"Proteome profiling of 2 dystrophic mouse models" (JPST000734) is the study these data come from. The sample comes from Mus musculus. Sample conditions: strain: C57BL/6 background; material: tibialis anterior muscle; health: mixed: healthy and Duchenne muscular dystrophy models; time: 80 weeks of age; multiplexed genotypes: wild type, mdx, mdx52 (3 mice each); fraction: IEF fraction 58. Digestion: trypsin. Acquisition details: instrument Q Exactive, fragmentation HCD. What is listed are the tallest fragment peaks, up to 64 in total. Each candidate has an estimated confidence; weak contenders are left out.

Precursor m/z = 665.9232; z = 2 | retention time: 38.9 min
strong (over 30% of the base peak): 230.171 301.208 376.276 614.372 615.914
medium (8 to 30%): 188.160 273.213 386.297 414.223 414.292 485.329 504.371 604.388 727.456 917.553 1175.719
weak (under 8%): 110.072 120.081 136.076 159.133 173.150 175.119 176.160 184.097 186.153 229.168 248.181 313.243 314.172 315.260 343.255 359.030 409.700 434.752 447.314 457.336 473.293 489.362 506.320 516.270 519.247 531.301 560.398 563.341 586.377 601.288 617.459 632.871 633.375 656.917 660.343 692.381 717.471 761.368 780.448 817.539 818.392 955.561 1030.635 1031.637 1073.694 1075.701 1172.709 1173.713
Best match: [+229.1629]-AIAEIK[+100.0160]K[+229.1629]
Estimated confidence: good, 90%
Runners-up: n/a
Mods: a TMT 6/10/11-plex tag on the N-terminus, succinylation on K6 and a TMT 6/10/11-plex tag on K7
Elemental formula: C55[13C]8H109N11[15N]2O17
Explained intensity: 60%
Observed mass: 1329.832 Da
What each peak is: y1 (376.276), y2 (604.388), y3 (717.471), y5 (917.553), y6 (1030.635), b1 (301.208), b2 (414.292), b3 (485.329), b4 (614.372), b5 (727.456), b6 (955.561), y2-H2O (586.377), a1 (273.213), a2 (386.297), a3 (457.336), precursor-H2O^2 (656.917), int(IAE) (314.172), tag ion (230.171), y6 13C (1031.637)